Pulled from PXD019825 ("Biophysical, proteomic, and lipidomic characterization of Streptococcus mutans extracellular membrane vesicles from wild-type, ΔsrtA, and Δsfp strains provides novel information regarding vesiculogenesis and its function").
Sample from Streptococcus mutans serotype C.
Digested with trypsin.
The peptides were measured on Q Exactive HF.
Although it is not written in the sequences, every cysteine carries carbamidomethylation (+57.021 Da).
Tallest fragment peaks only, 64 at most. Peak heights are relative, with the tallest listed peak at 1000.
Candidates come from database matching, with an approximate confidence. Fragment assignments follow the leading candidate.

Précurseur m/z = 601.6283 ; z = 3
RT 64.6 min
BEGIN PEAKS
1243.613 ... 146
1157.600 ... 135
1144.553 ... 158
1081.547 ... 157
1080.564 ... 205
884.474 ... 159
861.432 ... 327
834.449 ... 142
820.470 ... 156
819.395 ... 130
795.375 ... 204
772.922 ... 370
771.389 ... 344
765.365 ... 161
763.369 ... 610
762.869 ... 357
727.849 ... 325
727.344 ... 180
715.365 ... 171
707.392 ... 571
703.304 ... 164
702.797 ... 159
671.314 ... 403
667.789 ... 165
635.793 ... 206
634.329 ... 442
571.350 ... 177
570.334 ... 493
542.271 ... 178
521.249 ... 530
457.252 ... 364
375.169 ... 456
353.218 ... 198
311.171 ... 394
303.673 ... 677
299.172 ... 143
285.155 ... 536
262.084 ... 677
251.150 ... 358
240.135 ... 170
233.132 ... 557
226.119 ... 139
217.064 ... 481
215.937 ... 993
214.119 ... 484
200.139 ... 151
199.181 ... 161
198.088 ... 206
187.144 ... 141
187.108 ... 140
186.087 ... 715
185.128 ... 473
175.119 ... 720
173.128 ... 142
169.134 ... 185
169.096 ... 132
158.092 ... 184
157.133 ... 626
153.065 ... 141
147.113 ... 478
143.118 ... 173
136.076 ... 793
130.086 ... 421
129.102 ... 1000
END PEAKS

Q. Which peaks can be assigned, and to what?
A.
175.119	y1 +R
521.249	y5
634.329	y6 +L
771.389	y7 +H
884.474	y8 +L
1144.553	y10 +ME
1243.613	y11 +V
262.084	b2 +M[Oxidation]N
375.169	b3 +I
158.092	y1-NH3
457.252	y5-CH4SO
570.334	y6-CH4SO
707.392	y7-CH4SO
820.470	y8-CH4SO
762.869	y14-NH3++
198.088	b2-CH4SO
311.171	b3-CH4SO
763.369	y14-NH3++ M+1

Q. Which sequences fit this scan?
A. M[Oxidation]NIGQVMELHLGM[Oxidation]AAR (0.99)

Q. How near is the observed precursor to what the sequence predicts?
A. The theoretical value, m/z 601.6285, yields a relative error of -0.4 ppm.

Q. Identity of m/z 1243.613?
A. You are looking at y11 at m/z 1243.613, which corresponds to the last 11 residues (VMELHLGMAAR), charge 1+.